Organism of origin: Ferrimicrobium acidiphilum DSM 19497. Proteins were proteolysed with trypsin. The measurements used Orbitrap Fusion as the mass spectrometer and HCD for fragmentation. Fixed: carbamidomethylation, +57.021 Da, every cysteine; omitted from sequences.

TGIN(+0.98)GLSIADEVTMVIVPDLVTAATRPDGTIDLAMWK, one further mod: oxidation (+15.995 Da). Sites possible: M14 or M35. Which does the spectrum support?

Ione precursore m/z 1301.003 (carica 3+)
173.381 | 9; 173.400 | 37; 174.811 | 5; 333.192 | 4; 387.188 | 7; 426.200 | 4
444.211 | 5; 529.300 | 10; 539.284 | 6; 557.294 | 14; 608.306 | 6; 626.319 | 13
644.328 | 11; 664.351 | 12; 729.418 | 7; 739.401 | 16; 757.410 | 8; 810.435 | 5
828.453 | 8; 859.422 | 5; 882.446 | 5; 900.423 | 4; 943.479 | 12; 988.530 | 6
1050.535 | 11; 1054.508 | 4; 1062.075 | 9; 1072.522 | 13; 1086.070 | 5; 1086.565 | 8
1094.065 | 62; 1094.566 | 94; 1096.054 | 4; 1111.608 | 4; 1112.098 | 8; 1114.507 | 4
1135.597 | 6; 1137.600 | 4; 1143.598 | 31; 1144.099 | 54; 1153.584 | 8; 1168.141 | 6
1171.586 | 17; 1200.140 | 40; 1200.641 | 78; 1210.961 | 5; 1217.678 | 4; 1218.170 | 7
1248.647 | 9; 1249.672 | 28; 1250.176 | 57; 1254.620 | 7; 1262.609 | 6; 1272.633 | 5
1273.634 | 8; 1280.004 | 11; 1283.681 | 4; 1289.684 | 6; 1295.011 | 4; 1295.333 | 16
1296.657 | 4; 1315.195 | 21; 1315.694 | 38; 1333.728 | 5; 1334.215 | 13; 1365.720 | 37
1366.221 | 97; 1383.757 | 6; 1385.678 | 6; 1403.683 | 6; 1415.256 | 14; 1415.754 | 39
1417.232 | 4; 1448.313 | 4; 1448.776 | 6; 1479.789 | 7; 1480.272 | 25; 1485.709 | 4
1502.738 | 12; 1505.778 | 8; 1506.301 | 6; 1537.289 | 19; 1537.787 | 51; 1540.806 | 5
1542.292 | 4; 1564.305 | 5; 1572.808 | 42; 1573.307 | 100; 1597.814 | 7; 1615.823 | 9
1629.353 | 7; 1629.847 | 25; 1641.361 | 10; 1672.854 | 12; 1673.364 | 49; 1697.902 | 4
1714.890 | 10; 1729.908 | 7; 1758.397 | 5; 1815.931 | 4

The site of modification is M35; the peptide is TGIN(+0.98)GLSIADEVTMVIVPDLVTAATRPDGTIDLAM(+15.99)WK. Fits M35, not M14: y20++ at 1094.065, y21++ at 1143.598 and y22++ at 1200.140.

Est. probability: 0.90
Peak annotations:
m/z 1573.307: y29++ iso1
m/z 1366.221: y25++ iso1
m/z 1094.566: y20++ iso1
m/z 1200.641: y22++ iso1
m/z 1094.065: y20++
m/z 1250.176: y23++ iso1
m/z 1144.099: y21++ iso1
m/z 1537.787: y28++ iso1
m/z 1572.808: y29++
m/z 1200.140: y22++
m/z 1415.754: y26++ iso1
m/z 1315.694: y24++ iso1
m/z 1365.720: y25++
m/z 1143.598: y21++
m/z 1249.672: y23++
m/z 1629.847: y30++ iso1
m/z 1315.195: y24++
m/z 1537.289: y28++
m/z 1171.586: b12
m/z 1295.333: precursor-NH3+++
m/z 739.401: b8-H2O
m/z 1415.256: y26++
m/z 557.294: b6
m/z 626.319: b7-H2O
m/z 1072.522: b11
m/z 664.351: y5
m/z 1672.854: y31++
m/z 943.479: b10
m/z 1502.738: b15
m/z 1050.535: y9
m/z 644.328: b7
m/z 529.300: a6
m/z 1714.890: b17
m/z 1615.823: b16
m/z 828.453: b9
m/z 757.410: b8
m/z 1153.584: b12-H2O
m/z 729.418: a8
m/z 1479.789: y27++
m/z 1218.170: y23-CH4SO++ iso1
m/z 387.188: b4
m/z 1629.353: y30++
m/z 1254.620: b13-H2O
m/z 1597.814: b16-H2O
m/z 1403.683: b14
m/z 539.284: b6-H2O
m/z 1262.609: y11
m/z 1168.141: y22-CH4SO++
m/z 1385.678: b14-H2O
m/z 444.211: b5
m/z 810.435: b9-H2O
m/z 1540.806: y29-CH4SO++
m/z 1333.728: y25-CH4SO++
m/z 1564.305: y29-NH3++
m/z 1272.633: b13
m/z 1295.011: precursor-H2O+++
m/z 1417.232: b28-H2O++
m/z 426.200: b5-H2O
m/z 1054.508: b11-H2O
m/z 1485.709: b15-NH3
m/z 1217.678: y23-CH4SO++
m/z 333.192: y2